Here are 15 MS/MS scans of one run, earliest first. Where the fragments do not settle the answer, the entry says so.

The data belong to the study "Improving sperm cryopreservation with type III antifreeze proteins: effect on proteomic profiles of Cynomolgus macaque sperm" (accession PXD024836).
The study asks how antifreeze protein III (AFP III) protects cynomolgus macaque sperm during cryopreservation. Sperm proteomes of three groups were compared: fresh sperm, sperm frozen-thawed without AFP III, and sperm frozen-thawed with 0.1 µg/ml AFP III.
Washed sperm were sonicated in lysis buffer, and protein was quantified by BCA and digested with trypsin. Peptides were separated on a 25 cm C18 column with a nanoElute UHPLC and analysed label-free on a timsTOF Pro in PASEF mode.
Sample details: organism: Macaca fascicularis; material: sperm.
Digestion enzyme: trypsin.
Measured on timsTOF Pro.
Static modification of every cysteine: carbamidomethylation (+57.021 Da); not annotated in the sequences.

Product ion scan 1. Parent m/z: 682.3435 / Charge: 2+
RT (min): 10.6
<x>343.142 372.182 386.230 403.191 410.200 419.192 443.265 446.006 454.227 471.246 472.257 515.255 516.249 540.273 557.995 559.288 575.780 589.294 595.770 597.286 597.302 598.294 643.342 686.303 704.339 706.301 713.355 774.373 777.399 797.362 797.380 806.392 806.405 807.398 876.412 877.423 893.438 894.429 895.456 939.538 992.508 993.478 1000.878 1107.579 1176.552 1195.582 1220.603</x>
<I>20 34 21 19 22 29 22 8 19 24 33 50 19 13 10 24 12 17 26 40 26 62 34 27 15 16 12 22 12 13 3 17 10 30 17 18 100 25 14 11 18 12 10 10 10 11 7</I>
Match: GISNVSYKPNER
Reliability: 0.99
Bonds covered: 6 of 11
Stretches of unproven order: G1-I2, S3-N4, P9-R12
Assignments: 893.438 -> y7, 515.255 -> y4, 372.182 -> b4, 643.342 -> y5, 597.302 -> y10++, 471.246 -> b5, 454.227 -> b5-NH3, 877.423 -> y7-NH3 13C, 992.508 -> y8, 876.412 -> y7-NH3, 540.273 -> b6-H2O, 1176.552 -> y10-NH3, 806.405 -> y6

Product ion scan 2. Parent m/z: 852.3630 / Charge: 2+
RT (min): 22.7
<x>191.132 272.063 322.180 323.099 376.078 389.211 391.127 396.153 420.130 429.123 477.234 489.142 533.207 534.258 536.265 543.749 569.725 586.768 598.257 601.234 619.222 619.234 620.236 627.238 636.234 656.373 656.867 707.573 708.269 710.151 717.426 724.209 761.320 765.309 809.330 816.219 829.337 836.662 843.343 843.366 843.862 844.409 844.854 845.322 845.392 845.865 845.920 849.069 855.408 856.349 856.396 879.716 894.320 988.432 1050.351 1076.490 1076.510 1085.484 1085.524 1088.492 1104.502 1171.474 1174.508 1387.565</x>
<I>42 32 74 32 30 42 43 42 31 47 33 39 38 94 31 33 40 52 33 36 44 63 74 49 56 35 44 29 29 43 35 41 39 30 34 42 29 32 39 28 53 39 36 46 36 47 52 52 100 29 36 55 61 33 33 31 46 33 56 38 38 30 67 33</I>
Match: CEELSPESTHPDFR
Reliability: 0.50
Assignments: 534.258 -> y4, 322.180 -> y2, 619.234 -> b5, 586.768 -> y10++, 845.322 -> b7, 391.127 -> a3, 843.343 -> p-H2O++, 988.432 -> y8, 1085.484 -> y9, 272.063 -> b2-H2O, 765.309 -> b13++

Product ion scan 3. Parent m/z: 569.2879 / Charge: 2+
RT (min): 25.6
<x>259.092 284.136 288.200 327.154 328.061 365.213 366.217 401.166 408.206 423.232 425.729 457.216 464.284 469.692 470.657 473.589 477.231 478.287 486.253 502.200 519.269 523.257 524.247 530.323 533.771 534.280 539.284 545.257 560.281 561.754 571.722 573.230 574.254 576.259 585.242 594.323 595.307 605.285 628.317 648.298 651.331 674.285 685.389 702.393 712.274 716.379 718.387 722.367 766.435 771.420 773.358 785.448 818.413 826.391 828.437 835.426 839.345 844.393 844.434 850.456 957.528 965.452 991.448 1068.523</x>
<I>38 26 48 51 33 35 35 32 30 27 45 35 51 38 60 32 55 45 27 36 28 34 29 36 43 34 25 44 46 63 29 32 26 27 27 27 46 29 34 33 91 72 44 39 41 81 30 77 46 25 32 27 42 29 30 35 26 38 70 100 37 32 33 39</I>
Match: ATDKEEVAFK
Reliability: 0.99
Bonds covered: 8 of 9
Stretches of unproven order: T2-D3
Assignments: 850.456 -> y7, 722.367 -> y6, 674.285 -> b6, 464.284 -> y4, 560.281 -> p-H2O++, 425.729 -> y7++, 545.257 -> b5, 533.771 -> y9++, 844.393 -> b8, 365.213 -> y3, 991.448 -> b9, 773.358 -> b7, 826.391 -> b8-H2O, 486.253 -> int. KEEV

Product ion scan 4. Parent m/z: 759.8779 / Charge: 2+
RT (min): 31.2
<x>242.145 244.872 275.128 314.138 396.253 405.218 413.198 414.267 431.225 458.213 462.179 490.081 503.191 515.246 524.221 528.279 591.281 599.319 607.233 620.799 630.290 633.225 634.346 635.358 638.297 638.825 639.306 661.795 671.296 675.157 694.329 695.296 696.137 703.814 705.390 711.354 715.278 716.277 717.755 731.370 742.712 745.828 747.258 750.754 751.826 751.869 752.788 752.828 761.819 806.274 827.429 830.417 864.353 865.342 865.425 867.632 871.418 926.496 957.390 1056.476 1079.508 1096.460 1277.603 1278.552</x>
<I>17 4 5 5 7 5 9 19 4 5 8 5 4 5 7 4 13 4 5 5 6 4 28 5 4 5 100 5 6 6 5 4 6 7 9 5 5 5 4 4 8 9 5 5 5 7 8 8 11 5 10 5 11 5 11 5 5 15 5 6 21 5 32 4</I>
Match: IQPTN[Deamidated]VCAGYPLGK
Reliability: 0.90
Bonds covered: 6 of 13
Stretches of unproven order: I1-Q2, P3-T4, N5-V6, G9-Y10, P11-K14
Assignments: 639.306 -> y12++, 1277.603 -> y12, 634.346 -> y6, 1079.508 -> y10, 414.267 -> y4, 242.145 -> b2, 865.425 -> y8, 413.198 -> int. PTN[Deamidated]V, 705.390 -> y7, 630.290 -> y12-H2O++, 694.329 -> y13-H2O++, 431.225 -> int. GYPL

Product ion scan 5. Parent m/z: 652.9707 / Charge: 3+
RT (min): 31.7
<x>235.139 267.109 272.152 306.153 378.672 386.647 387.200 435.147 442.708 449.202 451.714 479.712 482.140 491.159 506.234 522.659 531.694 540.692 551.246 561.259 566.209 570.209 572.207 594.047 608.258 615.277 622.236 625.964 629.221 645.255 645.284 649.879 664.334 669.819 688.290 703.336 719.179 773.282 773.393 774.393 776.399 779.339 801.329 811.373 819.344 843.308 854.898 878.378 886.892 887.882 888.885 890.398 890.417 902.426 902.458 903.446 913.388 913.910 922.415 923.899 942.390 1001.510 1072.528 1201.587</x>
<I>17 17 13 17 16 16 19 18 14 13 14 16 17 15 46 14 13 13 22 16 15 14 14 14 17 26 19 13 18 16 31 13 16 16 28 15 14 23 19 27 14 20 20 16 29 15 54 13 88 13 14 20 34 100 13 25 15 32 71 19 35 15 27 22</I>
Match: IASEM[Oxidation]AHEAVELT[Dehydrated]AAEMR
Reliability: 0.85
Bonds covered: 10 of 17
Stretches of unproven order: S3-A6, L12-A14, A15-E16, M17-R18
Assignments: 902.426 -> y8, 886.892 -> y16++, 922.415 -> y17++, 854.898 -> y16-CH4SO++, 506.234 -> y4, 890.417 -> y17-CH4SO++, 913.910 -> y17-NH3++, 1072.528 -> y10, 615.277 -> y17+++, 1201.587 -> y11, 387.200 -> y7++, 773.393 -> y7, 306.153 -> y2, 669.819 -> y12++, 378.672 -> b7++, 1001.510 -> y9, 451.714 -> y8++, 442.708 -> y8-H2O++, 878.378 -> y16-NH3++

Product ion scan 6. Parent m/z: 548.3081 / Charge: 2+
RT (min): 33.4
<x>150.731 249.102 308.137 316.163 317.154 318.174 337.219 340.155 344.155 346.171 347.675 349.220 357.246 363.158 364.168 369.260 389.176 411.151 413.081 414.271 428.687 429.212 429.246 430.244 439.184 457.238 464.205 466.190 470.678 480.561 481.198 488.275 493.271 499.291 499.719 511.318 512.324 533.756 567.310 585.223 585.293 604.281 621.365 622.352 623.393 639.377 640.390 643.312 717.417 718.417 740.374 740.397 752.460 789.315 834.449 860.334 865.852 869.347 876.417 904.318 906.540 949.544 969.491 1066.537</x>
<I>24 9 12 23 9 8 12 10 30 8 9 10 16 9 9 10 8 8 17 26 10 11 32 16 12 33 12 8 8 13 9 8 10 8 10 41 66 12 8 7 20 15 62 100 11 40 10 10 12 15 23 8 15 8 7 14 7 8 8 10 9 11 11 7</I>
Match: FN[Ammonia-loss]VIQPGPIK
Reliability: 0.70
Assignments: 622.352 -> y6-NH3, 511.318 -> y5, 639.377 -> y6, 457.238 -> b4, 429.246 -> a4, 344.155 -> b3, 414.271 -> y4, 316.163 -> a3, 585.293 -> b5, 357.246 -> y3, 752.460 -> y7

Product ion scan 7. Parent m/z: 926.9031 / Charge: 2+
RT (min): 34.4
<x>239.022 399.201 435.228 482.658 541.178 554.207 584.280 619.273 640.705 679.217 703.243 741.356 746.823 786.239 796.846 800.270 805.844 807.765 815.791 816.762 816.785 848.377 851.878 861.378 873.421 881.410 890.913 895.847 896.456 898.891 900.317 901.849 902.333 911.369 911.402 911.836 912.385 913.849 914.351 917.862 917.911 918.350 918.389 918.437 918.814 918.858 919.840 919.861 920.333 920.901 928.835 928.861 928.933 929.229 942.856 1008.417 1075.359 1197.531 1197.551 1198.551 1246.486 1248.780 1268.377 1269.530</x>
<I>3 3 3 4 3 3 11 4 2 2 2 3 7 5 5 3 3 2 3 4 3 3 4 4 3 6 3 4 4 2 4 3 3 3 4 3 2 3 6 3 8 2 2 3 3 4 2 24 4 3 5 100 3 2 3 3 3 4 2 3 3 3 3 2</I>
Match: FHLGEPEASTQFM[Oxidation]TQN
Reliability: 0.50
Assignments: 584.280 -> b5, 917.911 -> p-H2O++, 881.410 -> b8, 796.846 -> b14++, 851.878 -> b15-H2O++, 1198.551 -> b11 13C, 918.389 -> p-NH3++, 1197.551 -> b11, 1269.530 -> y11

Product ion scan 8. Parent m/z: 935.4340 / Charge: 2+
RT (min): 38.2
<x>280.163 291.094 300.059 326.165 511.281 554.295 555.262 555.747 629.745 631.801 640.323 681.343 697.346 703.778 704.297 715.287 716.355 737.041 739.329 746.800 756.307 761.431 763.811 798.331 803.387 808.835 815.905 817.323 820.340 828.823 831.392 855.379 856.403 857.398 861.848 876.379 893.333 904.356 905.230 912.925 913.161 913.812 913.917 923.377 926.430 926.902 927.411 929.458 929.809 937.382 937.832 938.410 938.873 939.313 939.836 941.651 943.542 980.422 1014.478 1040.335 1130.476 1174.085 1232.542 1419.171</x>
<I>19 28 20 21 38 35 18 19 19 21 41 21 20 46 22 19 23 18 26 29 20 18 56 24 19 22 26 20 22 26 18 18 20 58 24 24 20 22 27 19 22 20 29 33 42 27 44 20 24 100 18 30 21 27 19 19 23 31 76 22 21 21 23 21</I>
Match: SPLNVESEPNSPQTQDK
Reliability: 0.70
Assignments: 1014.478 -> y9, 926.430 -> p-H2O++, 640.323 -> b6, 511.281 -> b5, 716.355 -> y6, 856.403 -> b8, 803.387 -> y7, 280.163 -> b3-H2O

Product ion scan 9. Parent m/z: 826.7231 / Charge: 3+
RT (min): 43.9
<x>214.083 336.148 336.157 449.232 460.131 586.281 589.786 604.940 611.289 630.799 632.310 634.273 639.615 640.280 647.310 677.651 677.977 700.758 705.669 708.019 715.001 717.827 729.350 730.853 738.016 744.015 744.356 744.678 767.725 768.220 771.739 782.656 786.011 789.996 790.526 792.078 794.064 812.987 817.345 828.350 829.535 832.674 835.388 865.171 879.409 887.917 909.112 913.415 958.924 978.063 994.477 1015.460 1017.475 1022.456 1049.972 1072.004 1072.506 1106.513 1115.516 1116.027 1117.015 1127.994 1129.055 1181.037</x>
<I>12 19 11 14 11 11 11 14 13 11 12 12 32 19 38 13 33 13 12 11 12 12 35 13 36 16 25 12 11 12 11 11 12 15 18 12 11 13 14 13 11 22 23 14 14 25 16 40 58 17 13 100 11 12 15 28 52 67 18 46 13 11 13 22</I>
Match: IQHSITAQDHQPTPDSCIISMV
Reliability: 0.90
Bonds covered: 8 of 21
Stretches of unproven order: I1-D9, H10-T13, P14-D15, S16-C17
Assignments: 1015.460 -> b18++, 1106.513 -> b20-H2O++, 958.924 -> b17++, 1072.506 -> b19++ 13C, 1116.027 -> b20++ 13C, 729.350 -> b13++, 1072.004 -> b19++, 835.388 -> b15++, 1181.037 -> b21++, 1115.516 -> b20++, 449.232 -> y4, 994.477 -> b9, 336.157 -> y3

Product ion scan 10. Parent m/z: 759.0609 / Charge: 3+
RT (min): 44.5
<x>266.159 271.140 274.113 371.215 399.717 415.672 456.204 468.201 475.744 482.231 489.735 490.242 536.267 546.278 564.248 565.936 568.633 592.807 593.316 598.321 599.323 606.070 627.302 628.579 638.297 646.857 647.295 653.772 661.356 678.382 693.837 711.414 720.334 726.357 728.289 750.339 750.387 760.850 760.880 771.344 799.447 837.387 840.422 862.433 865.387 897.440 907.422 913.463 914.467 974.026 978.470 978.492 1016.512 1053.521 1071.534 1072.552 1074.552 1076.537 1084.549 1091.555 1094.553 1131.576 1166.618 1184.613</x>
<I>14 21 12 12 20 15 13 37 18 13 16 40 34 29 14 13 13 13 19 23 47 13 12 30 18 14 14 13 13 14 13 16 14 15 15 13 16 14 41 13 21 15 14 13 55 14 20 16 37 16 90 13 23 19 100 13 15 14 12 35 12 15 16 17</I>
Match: AMQHPATQILIGTDSISNLHK
Reliability: 0.90
Bonds covered: 9 of 20
Stretches of unproven order: A1-H4, P5-Q8, G12-T13, S17-K21
Assignments: 1071.534 -> y10, 865.387 -> b8, 468.201 -> b4, 1091.555 -> b10, 536.267 -> y10++, 546.278 -> b10++, 598.321 -> y5, 399.717 -> y7++, 1053.521 -> y10-H2O, 1184.613 -> y11, 913.463 -> y8, 1166.618 -> y11-H2O, 489.735 -> b9++, 711.414 -> y6, 1074.552 -> b10-NH3, 266.159 -> y2-H2O, 592.807 -> y11++, 978.492 -> b9

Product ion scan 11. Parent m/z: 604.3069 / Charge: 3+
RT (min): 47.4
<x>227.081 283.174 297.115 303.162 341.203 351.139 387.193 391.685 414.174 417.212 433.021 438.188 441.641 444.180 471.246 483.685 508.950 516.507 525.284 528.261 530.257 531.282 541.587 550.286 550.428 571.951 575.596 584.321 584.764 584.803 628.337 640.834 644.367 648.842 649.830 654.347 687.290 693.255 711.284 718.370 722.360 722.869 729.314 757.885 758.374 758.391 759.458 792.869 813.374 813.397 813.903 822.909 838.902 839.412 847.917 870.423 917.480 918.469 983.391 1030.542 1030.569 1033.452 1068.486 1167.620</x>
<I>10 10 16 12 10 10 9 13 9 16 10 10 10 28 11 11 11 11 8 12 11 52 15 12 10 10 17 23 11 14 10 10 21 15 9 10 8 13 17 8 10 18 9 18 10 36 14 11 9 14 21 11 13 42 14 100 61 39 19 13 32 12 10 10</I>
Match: VS[Dehydrated]QAFEHLCLLQEVR
Reliability: 0.85
Bonds covered: 8 of 14
Stretches of unproven order: V1-Q3, C9-L10, Q12-R15
Assignments: 917.480 -> y7, 531.282 -> y4, 1030.569 -> y8, 584.321 -> y9++, 644.367 -> y5, 813.903 -> y13-NH3++ 13C, 757.885 -> y12++, 648.842 -> y10++, 813.397 -> y13-NH3++, 847.917 -> y14-NH3++, 1167.620 -> y9, 640.834 -> b11++, 722.360 -> y11++, 414.174 -> int. FEH

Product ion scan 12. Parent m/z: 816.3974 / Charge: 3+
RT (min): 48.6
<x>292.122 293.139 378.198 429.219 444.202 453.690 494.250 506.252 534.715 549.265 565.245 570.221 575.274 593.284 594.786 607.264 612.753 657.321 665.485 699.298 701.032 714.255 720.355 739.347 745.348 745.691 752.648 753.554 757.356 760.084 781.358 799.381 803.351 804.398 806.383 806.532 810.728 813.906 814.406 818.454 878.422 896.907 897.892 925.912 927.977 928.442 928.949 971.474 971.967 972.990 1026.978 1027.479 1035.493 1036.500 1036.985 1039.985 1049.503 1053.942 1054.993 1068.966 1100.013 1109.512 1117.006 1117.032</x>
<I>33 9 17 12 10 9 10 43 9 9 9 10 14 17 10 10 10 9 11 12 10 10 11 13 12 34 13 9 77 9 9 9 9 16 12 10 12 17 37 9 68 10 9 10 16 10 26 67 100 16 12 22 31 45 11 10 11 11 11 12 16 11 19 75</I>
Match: TIYQSVELPETHQMLLQTCR
Reliability: 0.90
Bonds covered: 8 of 19
Stretches of unproven order: T1-I2, P9-H12, Q13-R20
Assignments: 971.967 -> y16++ 13C, 757.356 -> y12++, 1117.032 -> y18++, 878.422 -> y14++, 971.474 -> y16++, 506.252 -> b4, 1035.493 -> y17++, 1027.479 -> y17-NH3++ 13C, 593.284 -> b5, 813.906 -> y13++, 378.198 -> b3, 927.977 -> y15++, 575.274 -> b5-H2O, 810.728 -> p-NH3+++, 1026.978 -> y17-NH3++, 1049.503 -> y8, 444.202 -> int. QSVE

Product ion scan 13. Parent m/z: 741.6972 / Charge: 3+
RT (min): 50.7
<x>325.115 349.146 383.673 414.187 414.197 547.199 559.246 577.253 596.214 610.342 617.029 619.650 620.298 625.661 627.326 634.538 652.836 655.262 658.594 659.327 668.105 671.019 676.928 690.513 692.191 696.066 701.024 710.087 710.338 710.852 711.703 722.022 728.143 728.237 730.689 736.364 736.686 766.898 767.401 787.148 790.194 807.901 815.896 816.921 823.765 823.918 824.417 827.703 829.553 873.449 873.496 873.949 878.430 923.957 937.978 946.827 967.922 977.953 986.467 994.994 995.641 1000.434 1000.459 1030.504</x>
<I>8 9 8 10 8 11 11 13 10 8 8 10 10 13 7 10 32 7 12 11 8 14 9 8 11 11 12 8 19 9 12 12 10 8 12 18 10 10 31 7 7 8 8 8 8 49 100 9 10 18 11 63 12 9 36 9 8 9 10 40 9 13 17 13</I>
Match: YADQVNIDYLMNRPQNLR
Reliability: 0.90
Bonds covered: 6 of 17
Stretches of unproven order: D3-Q4, I7-D8, Y9-R18
Assignments: 823.918 -> y13++, 994.994 -> y16++, 652.836 -> y10++, 873.449 -> y14++, 1030.504 -> y17++, 577.253 -> b5, 559.246 -> b5-H2O, 986.467 -> y16-NH3++, 766.898 -> y12++, 414.197 -> int. ADQV

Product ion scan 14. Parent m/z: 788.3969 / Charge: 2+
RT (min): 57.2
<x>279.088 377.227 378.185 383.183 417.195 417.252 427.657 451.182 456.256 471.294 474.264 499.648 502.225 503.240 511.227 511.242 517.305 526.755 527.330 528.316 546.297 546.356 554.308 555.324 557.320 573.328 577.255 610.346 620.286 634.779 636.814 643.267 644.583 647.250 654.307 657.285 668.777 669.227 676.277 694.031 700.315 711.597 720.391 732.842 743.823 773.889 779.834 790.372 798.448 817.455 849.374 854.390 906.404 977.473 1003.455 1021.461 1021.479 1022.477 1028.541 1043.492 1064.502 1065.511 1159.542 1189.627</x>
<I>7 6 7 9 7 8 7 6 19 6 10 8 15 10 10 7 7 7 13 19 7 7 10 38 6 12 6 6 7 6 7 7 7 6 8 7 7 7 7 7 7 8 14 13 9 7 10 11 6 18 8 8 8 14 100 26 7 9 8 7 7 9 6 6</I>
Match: GVLFGVPGAFT[Dehydrated]PGCSK
Reliability: 0.20
Alternatives: GVLFGVPGAFTPGCS[Dehydrated]K (0.15)
Assignments for the leading candidate: 1003.455 -> y10, 555.324 -> b6-H2O, 456.256 -> b5-H2O, 502.225 -> y10++, 573.328 -> b6, 474.264 -> b5, 849.374 -> y8, 417.252 -> b4, 906.404 -> y9, 1028.541 -> b11, 1159.542 -> y12, 798.448 -> b9

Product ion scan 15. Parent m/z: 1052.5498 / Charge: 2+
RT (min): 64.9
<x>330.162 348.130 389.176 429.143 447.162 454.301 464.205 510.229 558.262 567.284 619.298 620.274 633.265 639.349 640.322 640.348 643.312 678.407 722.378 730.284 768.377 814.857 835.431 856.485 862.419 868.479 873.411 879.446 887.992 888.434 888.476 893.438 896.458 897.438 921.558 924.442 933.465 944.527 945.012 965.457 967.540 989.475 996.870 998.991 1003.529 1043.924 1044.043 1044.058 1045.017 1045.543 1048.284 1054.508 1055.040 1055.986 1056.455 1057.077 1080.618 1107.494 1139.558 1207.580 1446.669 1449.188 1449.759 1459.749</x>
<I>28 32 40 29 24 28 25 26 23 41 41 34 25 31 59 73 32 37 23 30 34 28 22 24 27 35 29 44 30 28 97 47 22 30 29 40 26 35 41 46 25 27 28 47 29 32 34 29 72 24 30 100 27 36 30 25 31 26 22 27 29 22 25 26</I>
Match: TDLPNVQQEIVNIHNTLR
Reliability: 0.30
Assignments: 640.348 -> y5, 640.322 -> b6, 879.446 -> y15-NH3++, 944.527 -> y16++, 1044.043 -> p-NH3++, 768.377 -> b7, 887.992 -> y15++, 330.162 -> b3, 896.458 -> b8